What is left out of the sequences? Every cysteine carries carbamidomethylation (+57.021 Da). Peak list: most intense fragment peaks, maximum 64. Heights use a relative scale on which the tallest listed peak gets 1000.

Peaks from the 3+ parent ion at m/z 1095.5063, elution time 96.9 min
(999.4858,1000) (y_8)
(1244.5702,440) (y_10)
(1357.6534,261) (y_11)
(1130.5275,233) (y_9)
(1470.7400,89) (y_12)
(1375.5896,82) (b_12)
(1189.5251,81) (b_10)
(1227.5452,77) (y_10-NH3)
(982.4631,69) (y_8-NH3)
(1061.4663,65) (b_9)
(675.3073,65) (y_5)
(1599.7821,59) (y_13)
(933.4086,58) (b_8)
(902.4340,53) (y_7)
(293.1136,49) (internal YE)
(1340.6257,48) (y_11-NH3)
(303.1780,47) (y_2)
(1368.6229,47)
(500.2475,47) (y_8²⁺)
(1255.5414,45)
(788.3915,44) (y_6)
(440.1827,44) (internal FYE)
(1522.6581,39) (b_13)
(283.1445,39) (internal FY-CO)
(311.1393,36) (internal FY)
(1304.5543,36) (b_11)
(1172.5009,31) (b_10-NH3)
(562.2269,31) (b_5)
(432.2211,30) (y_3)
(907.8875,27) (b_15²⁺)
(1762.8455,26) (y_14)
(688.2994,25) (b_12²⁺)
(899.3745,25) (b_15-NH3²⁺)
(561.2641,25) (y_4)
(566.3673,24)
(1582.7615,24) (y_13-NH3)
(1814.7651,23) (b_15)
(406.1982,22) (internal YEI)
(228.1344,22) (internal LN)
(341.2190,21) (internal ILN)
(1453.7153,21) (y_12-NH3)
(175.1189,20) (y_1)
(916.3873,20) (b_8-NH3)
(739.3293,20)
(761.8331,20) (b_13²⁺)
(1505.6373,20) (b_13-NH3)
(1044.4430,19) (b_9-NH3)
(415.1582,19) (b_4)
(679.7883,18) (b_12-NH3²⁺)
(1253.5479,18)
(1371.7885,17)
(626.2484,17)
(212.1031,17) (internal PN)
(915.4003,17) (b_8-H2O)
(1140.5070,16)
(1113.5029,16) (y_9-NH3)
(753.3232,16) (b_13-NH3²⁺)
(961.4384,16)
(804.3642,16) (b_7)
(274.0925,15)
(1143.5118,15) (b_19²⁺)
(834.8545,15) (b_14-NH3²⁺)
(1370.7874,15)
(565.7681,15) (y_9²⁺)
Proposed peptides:
1. ADNNFNKEQQN(+0.98)AFYEILNMPNLNEEQR (prob. 0.98)
Modifications: deamidation on N11 | Calculated monoisotopic mass: 3283.4840 Da | Precursor error: +4.0 ppm | Intensity explained: 94% | Bonds covered: 22 of 26 | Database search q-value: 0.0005 | Protein: Immunoglobulin G-binding protein A (spa, P38507) | Protein's organism: Staphylococcus aureus | Measured neutral mass: 3283.497 Da

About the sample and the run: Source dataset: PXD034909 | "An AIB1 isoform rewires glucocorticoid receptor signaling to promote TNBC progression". The material is from Homo sapiens. HEK-293T cells transfected with AIB1∆5 cDNA; anti-AIB1 immunoprecipitation, SDS elution, S-Trap Lys-C/trypsin digestion; nanoAcquity C18 150-min gradient, Orbitrap Fusion Lumos DDA with HCD. Sample details: strain: HEK-293T; material: cells; genotype: transient overexpression of murine AIB1 exon 5 skipped isoform (AIB1∆5); time: 24 h after transfection; treatment: pull-down with anti-AIB1 antibody; extract: AIB1 immunoprecipitate. The proteins underwent trypsin digestion. Fragmentation: HCD; instrument: Orbitrap Fusion Lumos.